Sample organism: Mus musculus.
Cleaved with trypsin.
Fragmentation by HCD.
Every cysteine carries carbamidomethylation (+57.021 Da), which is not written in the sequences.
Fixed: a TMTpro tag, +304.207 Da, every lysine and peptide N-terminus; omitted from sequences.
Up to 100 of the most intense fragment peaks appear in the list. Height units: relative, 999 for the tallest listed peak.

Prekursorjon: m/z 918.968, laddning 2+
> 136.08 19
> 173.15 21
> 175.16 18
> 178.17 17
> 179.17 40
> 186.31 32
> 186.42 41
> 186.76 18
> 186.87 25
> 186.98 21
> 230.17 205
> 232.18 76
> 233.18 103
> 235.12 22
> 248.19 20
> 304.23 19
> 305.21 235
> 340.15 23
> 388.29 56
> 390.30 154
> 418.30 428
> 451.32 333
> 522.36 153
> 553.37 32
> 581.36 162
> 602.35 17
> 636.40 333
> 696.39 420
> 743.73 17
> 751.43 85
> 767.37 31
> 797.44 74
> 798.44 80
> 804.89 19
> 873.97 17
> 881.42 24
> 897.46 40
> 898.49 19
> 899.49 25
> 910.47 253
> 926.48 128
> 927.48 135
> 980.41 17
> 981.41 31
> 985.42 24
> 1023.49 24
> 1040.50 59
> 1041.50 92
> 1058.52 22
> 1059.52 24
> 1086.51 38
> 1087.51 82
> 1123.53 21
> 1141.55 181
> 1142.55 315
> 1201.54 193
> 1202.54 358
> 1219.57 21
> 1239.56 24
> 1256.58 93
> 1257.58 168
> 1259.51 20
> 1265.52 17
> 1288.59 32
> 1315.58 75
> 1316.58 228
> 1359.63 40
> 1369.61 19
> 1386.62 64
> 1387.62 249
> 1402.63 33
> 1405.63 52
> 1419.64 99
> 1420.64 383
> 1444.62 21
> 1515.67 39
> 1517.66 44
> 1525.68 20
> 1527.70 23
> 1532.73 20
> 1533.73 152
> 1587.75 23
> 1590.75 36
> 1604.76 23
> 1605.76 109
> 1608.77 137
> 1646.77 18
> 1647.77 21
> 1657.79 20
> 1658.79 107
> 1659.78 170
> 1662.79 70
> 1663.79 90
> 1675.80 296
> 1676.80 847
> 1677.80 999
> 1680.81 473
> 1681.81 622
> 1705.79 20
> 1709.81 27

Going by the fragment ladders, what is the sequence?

A neutral mass of 1835.921 Da follows from the precursor at m/z 918.968 with charge 2+.

Starting from water plus a proton (19.018), the y series reads from the C-terminus:
y1 451.32: +432.30 = K(+304.21)
y2 522.36: +71.04 = A
y3 636.40: +114.04 = N
y4 751.43: +115.03 = D
y6 1040.50: +289.07 = maybe C(+57.02) + E; order not shown
y7 1141.55: +101.05 = T
y8 1256.58: +115.03 = D
y9 1419.64: +163.06 = Y
What remains between the final y ion and the whole peptide (MH+)? 417.29 = L/I with the terminal +304.21

b series from the N-terminal end, starting value H+ (1.007):
b1 418.30: +417.29 = L/I with the terminal +304.21
b2 581.36: +163.06 = Y
b3 696.39: +115.03 = D
b4 797.44: +101.05 = T
b5 926.48: +129.04 = E
b6 1086.51: +160.03 = C(+57.02)
b7 1201.54: +115.03 = D
b8 1315.58: +114.04 = N
b9 1386.62: +71.04 = A
(MH+ - H2O) less the final b ion: 432.30 = K(+304.21)

Result: LYDTECDNAK, 1835.922 Da (calculated). The steps do not tell L from I, so the letters chosen there are not shown by the ladders.

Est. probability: 99%
Peaks accounted for: 136.08 -> imm(Y), 305.21 -> intact tag, 390.30 -> a1, 418.30 -> b1, 451.32 -> y1, 522.36 -> y2, 553.37 -> a2, 581.36 -> b2, 636.40 -> y3, 696.39 -> b3, 751.43 -> y4, 797.44 -> b4, 898.49 -> a5, 926.48 -> b5, 927.48 -> b5 isotope, 1040.50 -> y6, 1058.52 -> a6, 1059.52 -> a6 isotope, 1086.51 -> b6, 1123.53 -> y7-H2O, 1141.55 -> y7, 1201.54 -> b7, 1239.56 -> y8-NH3, 1256.58 -> y8, 1315.58 -> b8, 1386.62 -> b9, 1419.64 -> y9